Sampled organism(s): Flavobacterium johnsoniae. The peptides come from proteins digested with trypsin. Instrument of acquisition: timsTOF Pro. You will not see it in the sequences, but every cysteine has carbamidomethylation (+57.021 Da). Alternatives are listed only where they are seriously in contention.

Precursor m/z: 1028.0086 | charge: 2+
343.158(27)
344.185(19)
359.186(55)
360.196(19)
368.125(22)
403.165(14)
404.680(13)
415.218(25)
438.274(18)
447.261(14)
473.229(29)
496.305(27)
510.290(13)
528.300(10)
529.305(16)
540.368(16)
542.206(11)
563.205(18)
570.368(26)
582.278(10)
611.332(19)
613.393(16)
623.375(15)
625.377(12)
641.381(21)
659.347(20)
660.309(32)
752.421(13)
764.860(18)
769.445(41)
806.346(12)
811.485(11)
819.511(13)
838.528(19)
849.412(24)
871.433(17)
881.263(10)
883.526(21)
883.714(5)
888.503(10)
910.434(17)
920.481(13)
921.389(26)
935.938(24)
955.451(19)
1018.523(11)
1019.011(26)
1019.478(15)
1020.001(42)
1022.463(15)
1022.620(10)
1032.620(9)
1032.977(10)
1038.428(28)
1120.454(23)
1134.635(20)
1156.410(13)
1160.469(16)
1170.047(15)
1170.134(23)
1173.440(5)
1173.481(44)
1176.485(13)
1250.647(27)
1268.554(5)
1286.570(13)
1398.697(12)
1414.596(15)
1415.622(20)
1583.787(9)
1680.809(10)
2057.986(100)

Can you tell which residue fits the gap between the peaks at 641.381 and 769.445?
The gap comes to 128.064. The residue that fits is glutamine (Q), residue mass 128.059.

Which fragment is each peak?
y3 +PDK	359.186
y4 +N	473.229
y8	921.389
y10 +HD	1173.481
y11 +L	1286.570
y12 +Q	1414.596
y15 2+ +TLL	871.433
y16 2+ +E	935.938
b4	415.218
b5 +L	528.300
b6 +L	641.381
b7 +Q	769.445
b9 2+ +LH	510.290
b10 +D	1134.635
y11-H2O	1268.554
b6-H2O	623.375
b7-NH3	752.421
a6	613.393
prec-H2O 2+	1019.011
prec-NH3 2+	1019.478

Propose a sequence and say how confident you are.
LAETLLQLHDDFGENPDK
Probability: 99%

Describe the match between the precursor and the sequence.
The calculated m/z comes out at 1028.0051, for an error of +3.4 ppm.

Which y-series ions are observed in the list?
y3, y4, y8, y10, y11, y12, y15 and y16.

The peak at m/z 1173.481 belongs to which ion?
m/z 1173.481: y10, the last 10 residues (HDDFGENPDK), charge 1+.